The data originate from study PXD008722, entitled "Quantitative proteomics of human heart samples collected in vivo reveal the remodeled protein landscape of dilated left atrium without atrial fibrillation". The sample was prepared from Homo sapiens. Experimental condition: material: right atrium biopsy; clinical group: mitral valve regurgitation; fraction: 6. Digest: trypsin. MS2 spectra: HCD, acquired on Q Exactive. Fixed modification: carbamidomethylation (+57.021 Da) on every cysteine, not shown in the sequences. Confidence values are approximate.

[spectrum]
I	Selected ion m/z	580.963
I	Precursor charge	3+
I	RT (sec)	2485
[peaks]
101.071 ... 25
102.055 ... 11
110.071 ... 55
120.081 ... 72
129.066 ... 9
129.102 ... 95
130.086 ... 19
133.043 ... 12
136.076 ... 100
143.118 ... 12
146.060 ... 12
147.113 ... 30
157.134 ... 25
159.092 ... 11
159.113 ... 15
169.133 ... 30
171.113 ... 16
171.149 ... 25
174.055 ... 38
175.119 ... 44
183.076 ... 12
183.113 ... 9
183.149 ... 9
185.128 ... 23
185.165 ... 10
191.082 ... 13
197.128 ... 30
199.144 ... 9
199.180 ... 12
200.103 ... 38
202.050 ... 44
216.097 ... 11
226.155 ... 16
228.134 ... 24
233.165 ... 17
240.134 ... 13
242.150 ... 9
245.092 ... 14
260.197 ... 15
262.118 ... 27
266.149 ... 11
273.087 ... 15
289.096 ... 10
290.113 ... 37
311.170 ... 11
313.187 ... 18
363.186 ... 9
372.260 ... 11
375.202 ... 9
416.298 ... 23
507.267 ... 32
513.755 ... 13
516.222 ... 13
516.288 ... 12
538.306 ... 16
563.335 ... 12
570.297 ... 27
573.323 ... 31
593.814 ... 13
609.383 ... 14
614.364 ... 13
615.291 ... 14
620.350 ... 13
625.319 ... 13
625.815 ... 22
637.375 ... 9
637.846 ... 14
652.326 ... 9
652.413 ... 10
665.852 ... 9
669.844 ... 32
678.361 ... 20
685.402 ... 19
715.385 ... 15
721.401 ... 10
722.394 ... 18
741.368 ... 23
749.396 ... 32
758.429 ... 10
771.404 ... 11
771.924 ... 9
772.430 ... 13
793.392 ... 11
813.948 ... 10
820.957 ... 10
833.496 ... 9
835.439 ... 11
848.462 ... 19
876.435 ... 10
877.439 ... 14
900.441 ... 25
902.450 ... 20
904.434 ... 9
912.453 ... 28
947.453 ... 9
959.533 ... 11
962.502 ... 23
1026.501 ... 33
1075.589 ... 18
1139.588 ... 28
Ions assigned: 101.071: immonium Q, 136.076: immonium Y, 159.092: immonium W, 175.119: y1, 191.082: a1, 262.118: a2, 290.113: b2, 313.187: int. IAQ, 375.202: y6++, 416.298: y3, 513.755: y8++, 563.335: y4, 570.297: y9++, 614.364: y5-CH4SO, 625.319: y10-H2O++, 625.815: y10-NH3++, 637.846: y11-CH4SO++, 669.844: y11++, 678.361: y5, 685.402: y6-CH4SO, 749.396: y6, 848.462: y7-CH4SO, 912.453: y7, 962.502: y8-CH4SO, 1026.501: y8, 1075.589: y9-CH4SO, 1139.588: y9
Top hit: W(diox)AIAQLNYADM(ox)LKR
ID confidence: probable, 90%
Modified residues: dioxidation on W1 and oxidation on M11 | Elemental formula: C77H121N21O23S | Calculated monoisotopic mass: 1739.8665 Da | Explained intensity: 34% | Taxon: Homo sapiens | Measured neutral mass: 1739.867 Da | Residues the ladder does not order: W1-A2, A4-Q5, L12-K13